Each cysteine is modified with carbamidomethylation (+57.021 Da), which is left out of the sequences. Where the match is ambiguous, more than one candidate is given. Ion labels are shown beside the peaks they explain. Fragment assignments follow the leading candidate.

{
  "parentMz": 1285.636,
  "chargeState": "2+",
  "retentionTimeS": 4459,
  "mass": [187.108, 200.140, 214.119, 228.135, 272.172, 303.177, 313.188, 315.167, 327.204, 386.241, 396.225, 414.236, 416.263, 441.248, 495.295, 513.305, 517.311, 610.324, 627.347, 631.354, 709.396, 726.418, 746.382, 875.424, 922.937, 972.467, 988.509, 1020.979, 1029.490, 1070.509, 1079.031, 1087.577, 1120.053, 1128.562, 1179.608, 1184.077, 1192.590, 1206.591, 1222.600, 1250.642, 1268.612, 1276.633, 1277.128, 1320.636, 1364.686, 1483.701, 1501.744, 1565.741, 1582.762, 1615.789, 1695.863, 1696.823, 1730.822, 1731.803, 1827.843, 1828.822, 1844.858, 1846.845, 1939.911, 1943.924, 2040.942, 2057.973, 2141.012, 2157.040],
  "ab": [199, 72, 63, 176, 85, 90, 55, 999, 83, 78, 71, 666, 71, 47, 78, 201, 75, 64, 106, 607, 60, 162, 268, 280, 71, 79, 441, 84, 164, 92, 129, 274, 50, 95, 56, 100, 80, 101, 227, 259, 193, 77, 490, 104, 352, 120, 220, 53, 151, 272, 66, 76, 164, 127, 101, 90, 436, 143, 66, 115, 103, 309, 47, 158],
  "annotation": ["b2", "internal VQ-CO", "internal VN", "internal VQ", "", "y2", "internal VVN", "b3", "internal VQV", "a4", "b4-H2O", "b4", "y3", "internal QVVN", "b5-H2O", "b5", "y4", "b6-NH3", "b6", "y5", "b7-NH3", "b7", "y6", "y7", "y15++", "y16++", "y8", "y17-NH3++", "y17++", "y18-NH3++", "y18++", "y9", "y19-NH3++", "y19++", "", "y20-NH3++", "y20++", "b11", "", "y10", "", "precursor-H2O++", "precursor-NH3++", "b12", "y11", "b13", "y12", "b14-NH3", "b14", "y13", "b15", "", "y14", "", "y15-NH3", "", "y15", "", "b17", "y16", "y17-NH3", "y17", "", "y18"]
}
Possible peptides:
1) SVQVVNVNDNHNYVLEDNTLQR (confidence 0.99)
Modified residues: none; Molecular formula: C108H172N34O39; Calculated monoisotopic mass: 2569.2521 Da; Bonds covered: 19 of 21; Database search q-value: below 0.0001; Protein match: GB1/RHD3-type G domain-containing protein (101737960, A0A8R2ANI8); Organism: Bombyx mori; Precursor neutral mass: 2569.257 Da; Residues whose order the peaks leave open: S1-V2, Q21-R22

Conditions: Organism(s): Bombyx mori. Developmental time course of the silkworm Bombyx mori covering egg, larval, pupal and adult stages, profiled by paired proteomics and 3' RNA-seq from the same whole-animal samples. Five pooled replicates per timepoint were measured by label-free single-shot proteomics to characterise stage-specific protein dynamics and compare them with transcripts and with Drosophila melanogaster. Experimental condition: material: whole animal; time: pupa, day 3 post-pupation; stage: pupa. Protein cleavage by trypsin. Fragmentation by HCD; spectra measured on Orbitrap Exploris 480.